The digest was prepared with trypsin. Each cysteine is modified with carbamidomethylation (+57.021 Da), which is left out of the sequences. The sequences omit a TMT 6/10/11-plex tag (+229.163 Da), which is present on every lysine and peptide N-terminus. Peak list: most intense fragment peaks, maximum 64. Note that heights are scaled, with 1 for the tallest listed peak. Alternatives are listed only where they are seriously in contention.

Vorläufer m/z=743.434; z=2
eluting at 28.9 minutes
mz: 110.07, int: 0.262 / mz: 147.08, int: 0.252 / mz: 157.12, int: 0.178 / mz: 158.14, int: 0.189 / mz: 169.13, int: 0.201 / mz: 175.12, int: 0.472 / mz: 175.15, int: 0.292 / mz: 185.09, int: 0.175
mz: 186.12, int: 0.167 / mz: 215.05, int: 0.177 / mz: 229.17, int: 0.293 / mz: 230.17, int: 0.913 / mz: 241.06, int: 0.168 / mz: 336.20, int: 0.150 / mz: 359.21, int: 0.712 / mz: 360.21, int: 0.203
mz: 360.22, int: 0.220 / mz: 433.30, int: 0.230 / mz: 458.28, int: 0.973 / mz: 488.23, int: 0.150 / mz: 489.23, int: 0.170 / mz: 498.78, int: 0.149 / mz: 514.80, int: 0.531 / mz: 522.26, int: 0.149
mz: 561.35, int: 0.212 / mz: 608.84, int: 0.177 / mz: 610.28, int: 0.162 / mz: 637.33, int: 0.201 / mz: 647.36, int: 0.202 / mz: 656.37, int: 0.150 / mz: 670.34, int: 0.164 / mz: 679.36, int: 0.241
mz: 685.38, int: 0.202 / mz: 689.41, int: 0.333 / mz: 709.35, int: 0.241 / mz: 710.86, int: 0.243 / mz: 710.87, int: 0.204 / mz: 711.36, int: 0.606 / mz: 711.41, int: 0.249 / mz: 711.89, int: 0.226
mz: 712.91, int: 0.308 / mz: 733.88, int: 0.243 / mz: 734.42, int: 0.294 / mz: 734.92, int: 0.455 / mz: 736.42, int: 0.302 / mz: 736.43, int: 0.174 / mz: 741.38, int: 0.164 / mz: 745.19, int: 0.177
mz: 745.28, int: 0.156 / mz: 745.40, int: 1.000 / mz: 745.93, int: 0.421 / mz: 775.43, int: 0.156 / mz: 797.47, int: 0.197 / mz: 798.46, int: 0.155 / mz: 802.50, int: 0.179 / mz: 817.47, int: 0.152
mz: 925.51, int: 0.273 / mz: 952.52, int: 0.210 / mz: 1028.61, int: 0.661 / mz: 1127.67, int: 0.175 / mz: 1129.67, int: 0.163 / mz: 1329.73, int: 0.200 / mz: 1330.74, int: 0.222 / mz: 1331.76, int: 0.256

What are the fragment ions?
y2 433.30; y3 561.35; y4 689.41; y5 802.50; y7 1028.61; y7(2+) 514.80; y8 1127.67; b1 359.21; b2 458.28; b5 797.47; b6 925.51; parent-H2O(2+) 734.42; parent-NH3(2+) 734.92; cleaved tag 230.17

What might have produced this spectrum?
EVPELQQGK
Chance of being right: 0.99

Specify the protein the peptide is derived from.
ABC transporter domain-containing protein (HaLaN_08024, A0A699YZE5, Haematococcus lacustris), residues 359 to 367.

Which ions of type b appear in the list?
b1, b2, b5 and b6.